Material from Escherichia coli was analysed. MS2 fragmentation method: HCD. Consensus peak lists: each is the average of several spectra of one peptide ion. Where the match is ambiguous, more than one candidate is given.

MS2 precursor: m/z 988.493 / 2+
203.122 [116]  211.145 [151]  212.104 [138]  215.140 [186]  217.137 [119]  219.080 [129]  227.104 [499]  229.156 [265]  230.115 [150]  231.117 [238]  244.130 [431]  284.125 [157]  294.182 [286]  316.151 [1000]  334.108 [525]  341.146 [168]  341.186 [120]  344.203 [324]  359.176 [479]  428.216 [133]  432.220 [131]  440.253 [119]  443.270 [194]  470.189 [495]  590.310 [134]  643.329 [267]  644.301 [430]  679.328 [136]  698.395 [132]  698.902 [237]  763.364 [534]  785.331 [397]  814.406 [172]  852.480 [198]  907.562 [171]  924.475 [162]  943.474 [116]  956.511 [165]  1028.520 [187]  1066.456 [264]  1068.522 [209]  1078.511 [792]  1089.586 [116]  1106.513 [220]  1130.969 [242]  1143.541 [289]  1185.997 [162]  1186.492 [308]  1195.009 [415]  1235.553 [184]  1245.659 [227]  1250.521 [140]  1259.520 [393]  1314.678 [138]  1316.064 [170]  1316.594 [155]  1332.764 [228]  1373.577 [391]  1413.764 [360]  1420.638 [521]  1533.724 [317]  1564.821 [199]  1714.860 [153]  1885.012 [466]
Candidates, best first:
1. MVLVLGQEYEGLPDAARD	99%
Modified residues: none
Explained intensity: 18%
Bonds covered: 9 of 17
Species: Escherichia coli
Residues the ladder does not order: M1-V2, G6-Q7, Y9-E10, G11-L12, P13-D14, A15-D18
Peak labels: 203.122 -> a2, 231.117 -> b2, 344.203 -> b3, 432.220 -> y4, 443.270 -> b4, 644.301 -> y6, 814.406 -> y8, 1106.513 -> y10, 1235.553 -> y11, 1314.678 -> b12-H2O, 1420.638 -> y13, 1533.724 -> y14